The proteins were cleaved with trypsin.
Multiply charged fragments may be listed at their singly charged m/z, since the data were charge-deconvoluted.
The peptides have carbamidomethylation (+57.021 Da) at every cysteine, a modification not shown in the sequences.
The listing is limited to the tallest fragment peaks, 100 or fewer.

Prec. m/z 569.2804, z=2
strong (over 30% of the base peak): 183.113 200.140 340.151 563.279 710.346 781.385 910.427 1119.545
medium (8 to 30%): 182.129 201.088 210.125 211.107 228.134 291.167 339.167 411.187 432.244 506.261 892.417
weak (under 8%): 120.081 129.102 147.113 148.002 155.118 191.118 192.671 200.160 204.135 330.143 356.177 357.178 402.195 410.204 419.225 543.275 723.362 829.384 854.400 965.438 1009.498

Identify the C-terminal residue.
Residue: lysine (K).

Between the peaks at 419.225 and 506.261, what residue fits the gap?
That is a gap of 87.036, so it matches serine (S) (residue mass 87.032).

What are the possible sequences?
QVEAFGSQSGK
P(correct): 0.99
Alternative assignments: none

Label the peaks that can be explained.
- 120.081: Imm-F
- 129.102: y1-H2O
- 147.113: y1
- 200.140: a2
- 201.088: internal EA
- 204.135: y2
- 210.125: b2-H2O
- 211.107: b2-NH3
- 228.134: b2
- 291.167: y3
- 339.167: b3-H2O
- 340.151: b3-NH3
- 357.178: b3
- 402.195: y4-NH3
- 410.204: b4-H2O
- 411.187: b4-NH3
- 419.225: y4
- 506.261: y5
- 563.279: y6
- 710.346: y7
- 781.385: y8
- 829.384: b8-H2O
- 892.417: y9-H2O
- 910.427: y9
- 1009.498: y10